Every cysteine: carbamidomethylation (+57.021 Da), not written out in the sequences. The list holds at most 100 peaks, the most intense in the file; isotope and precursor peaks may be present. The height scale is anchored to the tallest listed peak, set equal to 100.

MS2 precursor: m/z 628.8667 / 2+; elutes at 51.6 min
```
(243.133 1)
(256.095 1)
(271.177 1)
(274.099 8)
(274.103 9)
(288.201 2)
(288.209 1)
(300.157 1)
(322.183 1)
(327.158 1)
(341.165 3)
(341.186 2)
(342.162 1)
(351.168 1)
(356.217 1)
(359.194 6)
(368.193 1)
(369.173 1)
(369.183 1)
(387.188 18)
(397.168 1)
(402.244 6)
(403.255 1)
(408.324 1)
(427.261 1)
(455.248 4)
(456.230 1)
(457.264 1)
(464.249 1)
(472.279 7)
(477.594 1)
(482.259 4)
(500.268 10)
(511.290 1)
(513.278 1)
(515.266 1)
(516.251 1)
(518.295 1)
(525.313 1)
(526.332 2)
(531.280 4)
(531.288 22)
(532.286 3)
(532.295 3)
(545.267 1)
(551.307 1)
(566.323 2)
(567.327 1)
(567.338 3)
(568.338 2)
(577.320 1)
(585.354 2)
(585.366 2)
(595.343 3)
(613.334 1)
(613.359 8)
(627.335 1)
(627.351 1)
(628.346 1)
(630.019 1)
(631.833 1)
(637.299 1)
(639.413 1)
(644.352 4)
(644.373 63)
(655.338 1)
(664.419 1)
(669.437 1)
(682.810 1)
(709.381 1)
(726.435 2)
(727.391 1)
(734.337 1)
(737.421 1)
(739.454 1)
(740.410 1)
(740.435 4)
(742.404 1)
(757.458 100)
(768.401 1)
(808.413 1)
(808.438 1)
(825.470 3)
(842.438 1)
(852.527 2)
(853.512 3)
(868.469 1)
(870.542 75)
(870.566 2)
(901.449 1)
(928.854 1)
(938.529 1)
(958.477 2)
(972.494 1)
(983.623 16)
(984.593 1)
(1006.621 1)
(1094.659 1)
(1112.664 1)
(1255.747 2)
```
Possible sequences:
1. SGEILLLENLR (prob. 99%)
Chemical formula: C55H97N15O18
Monoisotopic mass: 1255.7136 Da
Precursor error: +4.2 ppm
Share of listed intensity explained: 80%
Bond coverage: 9 of 10
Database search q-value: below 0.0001
From protein: Phosphoglycerate kinase (pgk, A0A3M7LE31)
Measured neutral mass: 1255.719 Da
Order taken from the database: L10-R11
Identified fragments: 243.133 is int EI | 256.095 is b3-H2O+ | 271.177 is y2-NH3+ | 274.103 is b3+ | 288.201 is y2+ | 300.157 is int GEI | 356.217 is int EIL | 359.194 is a4+ | 369.173 is b4-H2O+ | 387.188 is b4+ | 402.244 is y3+ | 427.261 is y7-NH3++ | 472.279 is a5+ | 482.259 is b5-H2O+ | 500.268 is b5+ | 513.278 is y4-H2O+ | 531.288 is y4+ | 532.295 is y4+ isotope | 585.354 is y10++ | 595.343 is b6-H2O+ | 613.359 is b6+ | 644.373 is y5+ | 726.435 is b7+ | 739.454 is y6-H2O+ | 740.435 is y6-NH3+ | 757.458 is y6+ | 852.527 is y7-H2O+ | 853.512 is y7-NH3+ | 870.542 is y7+ | 983.623 is y8+ | 1094.659 is y9-H2O+ | 1112.664 is y9+

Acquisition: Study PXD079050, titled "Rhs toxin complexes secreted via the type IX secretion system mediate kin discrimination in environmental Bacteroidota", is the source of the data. Biological source: Chryseobacterium nematophagum. Conditions of this sample: material: culture supernatant (secreted proteins); time: overnight culture; extract: TCA precipitation. Digestion was done with trypsin. The instrument in this experiment was timsTOF HT.